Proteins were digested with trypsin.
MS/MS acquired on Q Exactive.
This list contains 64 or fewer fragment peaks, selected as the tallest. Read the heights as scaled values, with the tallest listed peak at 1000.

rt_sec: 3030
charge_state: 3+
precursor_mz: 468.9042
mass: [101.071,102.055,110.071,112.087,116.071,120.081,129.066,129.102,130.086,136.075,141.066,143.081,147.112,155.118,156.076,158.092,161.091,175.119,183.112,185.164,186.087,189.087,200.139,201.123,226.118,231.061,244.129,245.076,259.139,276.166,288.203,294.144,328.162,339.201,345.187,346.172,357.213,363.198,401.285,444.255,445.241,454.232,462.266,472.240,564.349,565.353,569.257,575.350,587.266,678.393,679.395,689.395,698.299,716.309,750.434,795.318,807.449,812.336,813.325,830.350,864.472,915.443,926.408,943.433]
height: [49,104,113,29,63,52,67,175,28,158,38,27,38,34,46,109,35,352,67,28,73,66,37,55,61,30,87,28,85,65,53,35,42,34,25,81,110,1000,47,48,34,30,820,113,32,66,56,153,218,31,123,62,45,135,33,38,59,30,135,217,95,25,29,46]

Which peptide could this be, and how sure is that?
KDIDDENLVSTR, 0.99

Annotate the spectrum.
363.198 → y3
462.266 → y4
175.119 → y1
587.266 → b5
830.350 → b7
575.350 → y5
716.309 → b6
813.325 → b7-NH3
472.240 → b4
357.213 → b3
158.092 → y1-NH3
102.055 → imm. E
244.129 → b2
259.139 → y2-NH3
346.172 → y3-NH3
189.087 → int ST
276.166 → y2
689.395 → y6
226.118 → b2-H2O
569.257 → b5-H2O
444.255 → y4-H2O
943.433 → b8
698.299 → b6-H2O
161.091 → int ST-CO
339.201 → b3-H2O
445.241 → y4-NH3
454.232 → b4-H2O
812.336 → b7-H2O
231.061 → int DD
926.408 → b8-NH3
112.087 → imm. R-NH3
245.076 → int DE
345.187 → y3-H2O
915.443 → y8-H2O

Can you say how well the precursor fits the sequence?
The m/z calculates to 468.9037, so the error is +1.1 ppm.

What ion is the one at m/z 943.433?
m/z 943.433 represents b8, namely the first 8 residues (KDIDDENL), charge 1+.

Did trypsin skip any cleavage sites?
The count is 1, after K1.

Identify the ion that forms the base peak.
m/z 363.198 represents y3, namely the last 3 residues (STR), charge 1+.